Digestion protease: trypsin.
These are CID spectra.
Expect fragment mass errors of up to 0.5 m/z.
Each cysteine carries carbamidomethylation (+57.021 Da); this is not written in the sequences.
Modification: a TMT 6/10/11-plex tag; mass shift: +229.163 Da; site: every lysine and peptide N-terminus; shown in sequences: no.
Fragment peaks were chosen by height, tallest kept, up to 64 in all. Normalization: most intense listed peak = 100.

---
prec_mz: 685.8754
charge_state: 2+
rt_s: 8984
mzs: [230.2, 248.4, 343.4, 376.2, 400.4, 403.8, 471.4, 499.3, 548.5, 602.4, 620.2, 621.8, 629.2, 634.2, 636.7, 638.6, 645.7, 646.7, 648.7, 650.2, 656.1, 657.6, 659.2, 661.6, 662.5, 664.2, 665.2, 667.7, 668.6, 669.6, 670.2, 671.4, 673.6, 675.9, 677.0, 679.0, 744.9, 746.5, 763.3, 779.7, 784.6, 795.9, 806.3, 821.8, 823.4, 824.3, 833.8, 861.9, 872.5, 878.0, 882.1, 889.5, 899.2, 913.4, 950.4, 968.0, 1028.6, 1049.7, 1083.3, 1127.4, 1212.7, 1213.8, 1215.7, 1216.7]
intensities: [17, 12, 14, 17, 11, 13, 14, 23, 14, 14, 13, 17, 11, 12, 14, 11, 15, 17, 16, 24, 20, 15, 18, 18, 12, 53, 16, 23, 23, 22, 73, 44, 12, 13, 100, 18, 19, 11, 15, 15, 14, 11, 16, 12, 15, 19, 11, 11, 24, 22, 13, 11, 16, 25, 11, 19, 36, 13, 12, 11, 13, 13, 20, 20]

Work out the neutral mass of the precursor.
By the relation M = (m/z − 1.00728) × 2, M is 1369.736 Da.

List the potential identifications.
#1 LGVWYNSFR (0.90)

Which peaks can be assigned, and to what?
ion	m/z
y6+	872.5
y8+	1028.6
b1+	343.4
b2+	400.4
b3+	499.3
b7+	1049.7
a3+	471.4
precursor-H2O++	677.0

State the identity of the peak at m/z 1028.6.
For m/z 1028.6, the assignment is y8+: the last 8 residues (GVWYNSFR), charge 1+.